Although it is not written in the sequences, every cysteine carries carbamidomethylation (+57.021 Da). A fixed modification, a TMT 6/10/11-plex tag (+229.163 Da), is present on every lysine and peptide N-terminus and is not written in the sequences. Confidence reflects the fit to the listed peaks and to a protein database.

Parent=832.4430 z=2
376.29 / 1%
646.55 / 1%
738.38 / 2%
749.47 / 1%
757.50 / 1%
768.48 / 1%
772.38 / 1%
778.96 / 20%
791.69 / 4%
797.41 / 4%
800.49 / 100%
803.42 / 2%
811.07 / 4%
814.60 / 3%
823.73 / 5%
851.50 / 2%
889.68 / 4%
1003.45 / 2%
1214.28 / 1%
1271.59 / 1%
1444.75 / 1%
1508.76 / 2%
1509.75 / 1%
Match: YGSM[Oxidation]EIFQSK (0.90)
Monoisotopic mass: 1662.8693 Da
Explained intensity: 2%
Cleavages seen: 2 of 9
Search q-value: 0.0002
Protein match: CWF19-like protein 2 (CWF19L2, Q2TBE0)
Taxon: Homo sapiens
Observed mass: 1662.871 Da
Identified fragments:
376.29 / 1% y1
646.55 / 1% unassigned
738.38 / 2% y4
749.47 / 1% unassigned
757.50 / 1% unassigned
768.48 / 1% unassigned
772.38 / 1% unassigned
778.96 / 20% unassigned
791.69 / 4% unassigned
797.41 / 4% unassigned
800.49 / 100% unassigned
803.42 / 2% unassigned
811.07 / 4% unassigned
814.60 / 3% unassigned
823.73 / 5% unassigned
851.50 / 2% unassigned
889.68 / 4% unassigned
1003.45 / 2% unassigned
1214.28 / 1% unassigned
1271.59 / 1% unassigned
1444.75 / 1% unassigned
1508.76 / 2% unassigned
1509.75 / 1% unassigned

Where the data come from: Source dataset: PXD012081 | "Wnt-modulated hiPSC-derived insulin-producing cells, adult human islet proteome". The sample derives from Homo sapiens. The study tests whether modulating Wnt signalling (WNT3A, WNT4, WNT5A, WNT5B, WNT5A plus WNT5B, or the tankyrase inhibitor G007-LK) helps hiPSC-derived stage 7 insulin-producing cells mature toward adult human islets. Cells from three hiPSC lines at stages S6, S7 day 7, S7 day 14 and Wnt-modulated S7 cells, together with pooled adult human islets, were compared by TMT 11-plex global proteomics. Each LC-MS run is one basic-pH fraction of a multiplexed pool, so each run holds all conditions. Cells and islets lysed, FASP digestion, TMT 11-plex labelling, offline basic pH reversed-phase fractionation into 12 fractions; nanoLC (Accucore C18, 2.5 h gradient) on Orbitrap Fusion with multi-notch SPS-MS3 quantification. Sample details: run type: fraction series; material: hiPSC-derived pancreatic endocrine cells and adult pancreatic islets (mixed in TMT pool); extract: basic pH reversed-phase peptide fraction. Enzymatic digestion was performed using trypsin. Fragment spectra were generated by CID and measured on Orbitrap Fusion. Low-resolution MS/MS; allow 0.5 m/z on fragment masses.